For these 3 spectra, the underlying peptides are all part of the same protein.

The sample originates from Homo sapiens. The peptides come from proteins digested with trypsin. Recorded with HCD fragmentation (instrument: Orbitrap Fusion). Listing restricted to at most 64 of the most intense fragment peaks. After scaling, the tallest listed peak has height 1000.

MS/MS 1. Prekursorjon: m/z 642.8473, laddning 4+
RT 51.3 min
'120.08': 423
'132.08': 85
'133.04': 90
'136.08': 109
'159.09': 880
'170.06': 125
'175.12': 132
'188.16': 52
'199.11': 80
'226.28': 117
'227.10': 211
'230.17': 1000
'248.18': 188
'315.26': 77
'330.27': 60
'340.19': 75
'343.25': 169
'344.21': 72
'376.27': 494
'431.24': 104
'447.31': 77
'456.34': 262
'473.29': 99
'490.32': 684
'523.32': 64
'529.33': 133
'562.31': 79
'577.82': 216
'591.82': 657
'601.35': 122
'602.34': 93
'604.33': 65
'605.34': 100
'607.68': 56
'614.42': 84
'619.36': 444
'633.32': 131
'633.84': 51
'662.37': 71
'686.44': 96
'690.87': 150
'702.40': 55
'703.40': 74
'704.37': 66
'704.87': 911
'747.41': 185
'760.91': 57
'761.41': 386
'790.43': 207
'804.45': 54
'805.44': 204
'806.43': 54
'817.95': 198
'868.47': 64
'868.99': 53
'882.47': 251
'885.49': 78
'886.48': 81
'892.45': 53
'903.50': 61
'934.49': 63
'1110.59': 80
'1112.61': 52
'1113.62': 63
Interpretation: [TMT6plex]-NSFC[Carbamidomethyl]SK[TMT6plex]PEILEWENK[TMT6plex]
Chance of being right: 99%
Next best: none close
Peak assignments:
'120.08': 423 <imm(F)>
'132.08': 85 <unassigned>
'133.04': 90 <imm(C(cam))>
'136.08': 109 <unassigned>
'159.09': 880 <imm(W)>
'170.06': 125 <unassigned>
'175.12': 132 <unassigned>
'188.16': 52 <unassigned>
'199.11': 80 <internal-PE-CO>
'226.28': 117 <unassigned>
'227.10': 211 <internal-PE>
'230.17': 1000 <cleaved tag>
'248.18': 188 <unassigned>
'315.26': 77 <unassigned>
'330.27': 60 <unassigned>
'340.19': 75 <internal-PEI>
'343.25': 169 <unassigned>
'344.21': 72 <b1>
'376.27': 494 <y1>
'431.24': 104 <b2>
'447.31': 77 <unassigned>
'456.34': 262 <unassigned>
'473.29': 99 <y2-NH3>
'490.32': 684 <y2>
'523.32': 64 <unassigned>
'529.33': 133 <unassigned>
'562.31': 79 <unassigned>
'577.82': 216 <unassigned>
'591.82': 657 <b6++>
'601.35': 122 <y3-H2O>
'602.34': 93 <unassigned>
'604.33': 65 <unassigned>
'605.34': 100 <unassigned>
'607.68': 56 <unassigned>
'614.42': 84 <unassigned>
'619.36': 444 <y3>
'633.32': 131 <unassigned>
'633.84': 51 <unassigned>
'662.37': 71 <unassigned>
'686.44': 96 <unassigned>
'690.87': 150 <unassigned>
'702.40': 55 <unassigned>
'703.40': 74 <unassigned>
'704.37': 66 <unassigned>
'704.87': 911 <b8++>
'747.41': 185 <unassigned>
'760.91': 57 <unassigned>
'761.41': 386 <b9++>
'790.43': 207 <unassigned>
'804.45': 54 <unassigned>
'805.44': 204 <y4>
'806.43': 54 <unassigned>
'817.95': 198 <b10++>
'868.47': 64 <unassigned>
'868.99': 53 <unassigned>
'882.47': 251 <b11++>
'885.49': 78 <unassigned>
'886.48': 81 <unassigned>
'892.45': 53 <unassigned>
'903.50': 61 <unassigned>
'934.49': 63 <y5>
'1110.59': 80 <unassigned>
'1112.61': 52 <unassigned>
'1113.62': 63 <unassigned>

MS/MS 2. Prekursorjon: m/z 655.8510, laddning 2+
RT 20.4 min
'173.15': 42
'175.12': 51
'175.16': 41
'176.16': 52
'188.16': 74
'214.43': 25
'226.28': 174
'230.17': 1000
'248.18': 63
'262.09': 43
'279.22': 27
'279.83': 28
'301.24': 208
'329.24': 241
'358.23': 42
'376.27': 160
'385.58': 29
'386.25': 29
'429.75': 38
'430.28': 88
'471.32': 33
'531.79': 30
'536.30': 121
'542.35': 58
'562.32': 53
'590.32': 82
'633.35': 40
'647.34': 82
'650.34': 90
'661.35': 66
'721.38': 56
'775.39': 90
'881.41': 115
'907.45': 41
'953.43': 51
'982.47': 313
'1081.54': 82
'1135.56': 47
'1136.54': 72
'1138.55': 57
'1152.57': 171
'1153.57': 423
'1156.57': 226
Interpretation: [TMT6plex]-VTC[Carbamidomethyl]ANC[Carbamidomethyl]K[TMT6plex]
Chance of being right: 99%
Next best: none close
Peak assignments:
'173.15': 42 <unassigned>
'175.12': 51 <unassigned>
'175.16': 41 <unassigned>
'176.16': 52 <unassigned>
'188.16': 74 <unassigned>
'214.43': 25 <unassigned>
'226.28': 174 <unassigned>
'230.17': 1000 <cleaved tag>
'248.18': 63 <unassigned>
'262.09': 43 <unassigned>
'279.22': 27 <unassigned>
'279.83': 28 <unassigned>
'301.24': 208 <a1>
'329.24': 241 <b1>
'358.23': 42 <unassigned>
'376.27': 160 <y1>
'385.58': 29 <unassigned>
'386.25': 29 <unassigned>
'429.75': 38 <unassigned>
'430.28': 88 <b2>
'471.32': 33 <unassigned>
'531.79': 30 <unassigned>
'536.30': 121 <y2>
'542.35': 58 <unassigned>
'562.32': 53 <a3>
'590.32': 82 <b3>
'633.35': 40 <a4>
'647.34': 82 <p-NH3++>
'650.34': 90 <y3>
'661.35': 66 <b4>
'721.38': 56 <y4>
'775.39': 90 <b5>
'881.41': 115 <y5>
'907.45': 41 <unassigned>
'953.43': 51 <unassigned>
'982.47': 313 <y6>
'1081.54': 82 <unassigned>
'1135.56': 47 <unassigned>
'1136.54': 72 <unassigned>
'1138.55': 57 <unassigned>
'1152.57': 171 <unassigned>
'1153.57': 423 <unassigned>
'1156.57': 226 <unassigned>

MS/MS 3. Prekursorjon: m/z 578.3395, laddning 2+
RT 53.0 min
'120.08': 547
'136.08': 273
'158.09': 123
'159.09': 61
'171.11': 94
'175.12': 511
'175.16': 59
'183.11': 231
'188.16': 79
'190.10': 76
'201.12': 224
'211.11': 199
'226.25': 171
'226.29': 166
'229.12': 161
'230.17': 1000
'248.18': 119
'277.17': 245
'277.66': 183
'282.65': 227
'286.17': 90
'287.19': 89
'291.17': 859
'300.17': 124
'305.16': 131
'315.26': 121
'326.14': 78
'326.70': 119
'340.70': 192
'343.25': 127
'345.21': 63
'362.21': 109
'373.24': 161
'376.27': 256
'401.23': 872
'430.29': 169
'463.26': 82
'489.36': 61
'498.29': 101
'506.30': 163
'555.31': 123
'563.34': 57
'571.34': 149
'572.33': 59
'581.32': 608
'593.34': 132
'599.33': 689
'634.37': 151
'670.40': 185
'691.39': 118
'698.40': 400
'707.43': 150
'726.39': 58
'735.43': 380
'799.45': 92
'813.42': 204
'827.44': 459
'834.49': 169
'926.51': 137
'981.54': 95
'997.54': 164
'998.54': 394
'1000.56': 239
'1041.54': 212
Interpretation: [TMT6plex]-LSFGTVFR
Chance of being right: 98%
Next best: none close
Peak assignments:
'120.08': 547 <imm(F)>
'136.08': 273 <unassigned>
'158.09': 123 <y1-NH3>
'159.09': 61 <unassigned>
'171.11': 94 <unassigned>
'175.12': 511 <y1>
'175.16': 59 <unassigned>
'183.11': 231 <unassigned>
'188.16': 79 <unassigned>
'190.10': 76 <unassigned>
'201.12': 224 <unassigned>
'211.11': 199 <unassigned>
'226.25': 171 <unassigned>
'226.29': 166 <unassigned>
'229.12': 161 <unassigned>
'230.17': 1000 <cleaved tag>
'248.18': 119 <unassigned>
'277.17': 245 <unassigned>
'277.66': 183 <unassigned>
'282.65': 227 <unassigned>
'286.17': 90 <unassigned>
'287.19': 89 <unassigned>
'291.17': 859 <unassigned>
'300.17': 124 <unassigned>
'305.16': 131 <y2-NH3>
'315.26': 121 <a1>
'326.14': 78 <unassigned>
'326.70': 119 <unassigned>
'340.70': 192 <unassigned>
'343.25': 127 <b1>
'345.21': 63 <unassigned>
'362.21': 109 <unassigned>
'373.24': 161 <unassigned>
'376.27': 256 <unassigned>
'401.23': 872 <unassigned>
'430.29': 169 <b2>
'463.26': 82 <unassigned>
'489.36': 61 <unassigned>
'498.29': 101 <unassigned>
'506.30': 163 <unassigned>
'555.31': 123 <unassigned>
'563.34': 57 <unassigned>
'571.34': 149 <unassigned>
'572.33': 59 <unassigned>
'581.32': 608 <unassigned>
'593.34': 132 <unassigned>
'599.33': 689 <unassigned>
'634.37': 151 <b4>
'670.40': 185 <unassigned>
'691.39': 118 <unassigned>
'698.40': 400 <unassigned>
'707.43': 150 <a5>
'726.39': 58 <y6>
'735.43': 380 <b5>
'799.45': 92 <unassigned>
'813.42': 204 <y7>
'827.44': 459 <unassigned>
'834.49': 169 <b6>
'926.51': 137 <unassigned>
'981.54': 95 <unassigned>
'997.54': 164 <unassigned>
'998.54': 394 <unassigned>
'1000.56': 239 <unassigned>
'1041.54': 212 <unassigned>

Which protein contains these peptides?
Zinc finger MYM-type protein 2 (ZMYM2, Q9UBW7).

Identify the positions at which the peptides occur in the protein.
VTCANCK (329-335), NSFCSKPEILEWENK (644-658), LSFGTVFR (1238-1245).

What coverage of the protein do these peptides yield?
30/1377 residues (2%).